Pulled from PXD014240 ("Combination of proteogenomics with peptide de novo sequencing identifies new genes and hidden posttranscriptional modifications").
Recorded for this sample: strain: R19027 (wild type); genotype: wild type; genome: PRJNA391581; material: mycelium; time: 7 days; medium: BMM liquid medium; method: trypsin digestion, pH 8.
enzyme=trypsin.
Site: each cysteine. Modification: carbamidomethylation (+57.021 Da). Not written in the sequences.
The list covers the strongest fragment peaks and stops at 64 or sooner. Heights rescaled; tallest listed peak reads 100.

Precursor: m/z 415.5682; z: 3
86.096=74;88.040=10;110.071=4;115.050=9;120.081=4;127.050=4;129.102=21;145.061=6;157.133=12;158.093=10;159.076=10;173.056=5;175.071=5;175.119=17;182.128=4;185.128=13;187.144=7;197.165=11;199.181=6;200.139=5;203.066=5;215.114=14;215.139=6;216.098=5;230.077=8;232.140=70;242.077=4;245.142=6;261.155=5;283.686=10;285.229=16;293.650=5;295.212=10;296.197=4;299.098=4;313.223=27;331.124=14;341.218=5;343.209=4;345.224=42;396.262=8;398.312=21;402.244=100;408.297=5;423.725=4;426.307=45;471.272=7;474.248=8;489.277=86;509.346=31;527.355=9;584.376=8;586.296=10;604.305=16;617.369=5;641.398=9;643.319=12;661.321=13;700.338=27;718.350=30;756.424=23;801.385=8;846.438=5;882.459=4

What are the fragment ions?
immonium L/I (86.096) | immonium D (88.040) | int GG (115.050) | int SG-18 (127.050) | int SG (145.061) | int AL-28 (157.133) | y1-17 (158.093) | int TG (159.076) | int GD (173.056) | int DS-28 (175.071) | y1 (175.119) | b2-18 (182.128) | int AL (185.128) | int IT-28 (187.144) | b2 (200.139) | int DS (203.066) | y2-17 (215.114) | int IT (215.139) | int TGG (216.098) | int GGD (230.077) | y2 (232.140) | y5(2+) (245.142) | b6-18(2+) (283.686) | a3 (285.229) | y6-18(2+) (293.650) | b3-18 (295.212) | b3-17 (296.197) | b3 (313.223) | int TGGD (331.124) | y3 (345.224) | a4 (398.312) | y4 (402.244) | b4-18 (408.297) | b4 (426.307) | y5-18 (471.272) | y5 (489.277) | b5-18 (509.346) | b5 (527.355) | b6 (584.376) | y6-18 (586.296) | y6 (604.305) | b7 (641.398) | y7-18 (643.319) | y7 (661.321) | y8-18 (700.338) | y8 (718.350) | b8 (756.424) | y9-18 (801.385) | b10-18 (882.459)

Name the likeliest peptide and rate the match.
KALITGGDSGIGR (prob. 90%)

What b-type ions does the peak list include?
b2, b3, b4, b5, b6, b7 and b8.